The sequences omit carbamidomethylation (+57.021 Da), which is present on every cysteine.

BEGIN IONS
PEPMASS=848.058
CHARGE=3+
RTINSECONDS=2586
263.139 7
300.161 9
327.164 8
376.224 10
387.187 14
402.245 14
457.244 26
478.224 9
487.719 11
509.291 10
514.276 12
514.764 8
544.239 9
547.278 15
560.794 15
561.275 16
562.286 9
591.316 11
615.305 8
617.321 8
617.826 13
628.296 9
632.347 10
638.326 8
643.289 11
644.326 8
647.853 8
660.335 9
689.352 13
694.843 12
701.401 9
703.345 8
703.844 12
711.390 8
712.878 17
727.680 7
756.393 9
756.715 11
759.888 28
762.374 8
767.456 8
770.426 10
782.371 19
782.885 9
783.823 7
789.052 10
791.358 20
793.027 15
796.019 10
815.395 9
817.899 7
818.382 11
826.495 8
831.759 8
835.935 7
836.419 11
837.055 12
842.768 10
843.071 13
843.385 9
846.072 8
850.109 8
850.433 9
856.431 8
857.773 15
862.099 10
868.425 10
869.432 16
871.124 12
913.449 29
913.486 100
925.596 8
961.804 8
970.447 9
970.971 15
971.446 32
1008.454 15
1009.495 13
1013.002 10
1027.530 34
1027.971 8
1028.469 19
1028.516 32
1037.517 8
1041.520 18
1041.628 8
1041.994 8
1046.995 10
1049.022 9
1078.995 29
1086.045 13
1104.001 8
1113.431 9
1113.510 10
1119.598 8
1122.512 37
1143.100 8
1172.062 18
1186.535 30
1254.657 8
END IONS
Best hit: AVESTDGM[Oxidation]TADWVHLPYDFLMK - probable, 90%
Modified residues: oxidation on M8 | Calculated mass: 2541.1556 Da | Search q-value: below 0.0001 | Neutral mass: 2541.152 Da | Stretches of unproven order: A1-V2, G7-M8, A10-L15, P16-Y17, D18-K22
Assigned peaks:
mz,ion
1186.535,y20^2
913.449,y7
791.358,y20^3
1028.469,y17^2 13C
387.187,b4
1009.495,y8-17
868.425,y14^2
1113.510,y19-17^2
300.161,b3
970.447,y16^2
1027.971,y17^2
327.164,y5^2
817.899,y13^2
Probable second peptide in the scan: YVINTSTNNIIGNINPDWIGGIR/3 at m/z 848.78, with b2 263.139, b3 376.224, y4 402.245, b5 591.316, y8 913.486, y9 1027.530, y11 1254.657

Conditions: Taxonomy: Flavobacterium sp. F52. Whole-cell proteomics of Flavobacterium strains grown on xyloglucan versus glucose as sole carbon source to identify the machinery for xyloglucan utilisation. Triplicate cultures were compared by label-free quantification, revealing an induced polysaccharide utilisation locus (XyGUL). Protease: trypsin. Acquisition instrument: Orbitrap Fusion.